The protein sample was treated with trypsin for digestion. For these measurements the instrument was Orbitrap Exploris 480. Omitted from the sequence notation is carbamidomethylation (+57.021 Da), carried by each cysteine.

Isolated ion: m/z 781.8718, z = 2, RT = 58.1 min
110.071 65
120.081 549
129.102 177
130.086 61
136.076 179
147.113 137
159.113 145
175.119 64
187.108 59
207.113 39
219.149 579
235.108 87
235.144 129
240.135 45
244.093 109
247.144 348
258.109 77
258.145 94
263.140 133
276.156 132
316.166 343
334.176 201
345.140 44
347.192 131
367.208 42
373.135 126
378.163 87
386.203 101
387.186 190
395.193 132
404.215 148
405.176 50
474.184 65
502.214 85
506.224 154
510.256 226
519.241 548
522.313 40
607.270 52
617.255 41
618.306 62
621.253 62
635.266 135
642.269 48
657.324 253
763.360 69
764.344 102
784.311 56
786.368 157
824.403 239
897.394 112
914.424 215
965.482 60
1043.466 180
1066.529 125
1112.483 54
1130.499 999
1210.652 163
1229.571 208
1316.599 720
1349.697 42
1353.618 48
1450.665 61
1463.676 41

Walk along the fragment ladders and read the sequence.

With a charge of 2+, the precursor at m/z 781.8718 amounts to 1561.729 Da as a neutral molecule.

Reading the y ions from the C-terminus, with water plus a proton (19.018) as the start:
y1 147.113: +128.095 = K
y2 276.156: +129.043 = E
y3 347.192: +71.036 = A
y4 510.256: +163.064 = Y
y5 657.324: +147.068 = F
y6 786.368: +129.044 = E
y7 914.424: +128.056 = Q
y8 1043.466: +129.042 = E
y9 1130.499: +87.033 = S
y10 1229.571: +99.072 = V
y11 1316.599: +87.028 = S
y12 1463.676: +147.077 = F
Going from the last y ion to the whole peptide (MH+): 99.06 = V

b ions, from the N-terminus, starting at a proton (1.007):
b2 247.144: +246.137 = a gap consistent with F + V
b3 334.176: +87.032 = S

Answer: the peptide is VFSVSEQEFYAEK, with calculated mass 1561.730 Da.

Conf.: 0.99
Annotated peaks:
147.11: y(1)
276.16: y(2)
347.19: y(3)
510.26: y(4)
657.32: y(5)
786.37: y(6)
914.42: y(7)
1043.47: y(8)
1130.50: y(9)
1229.57: y(10)
1316.60: y(11)
1463.68: y(12)
247.14: b(2)
334.18: b(3)
129.10: y(1)-H2O
130.09: y(1)-NH3
258.15: y(2)-H2O
897.39: y(7)-NH3
1112.48: y(9)-H2O
316.17: b(3)-H2O
219.15: a(2)
159.11: int(SV-CO)
187.11: int(SV)
207.11: int(FS-CO)
235.11: int(FS)
258.11: int(EQ)
345.14: int(SEQ)
405.18: int(QEF)
474.18: int(SEQE)
120.08: imm(F)
136.08: imm(Y)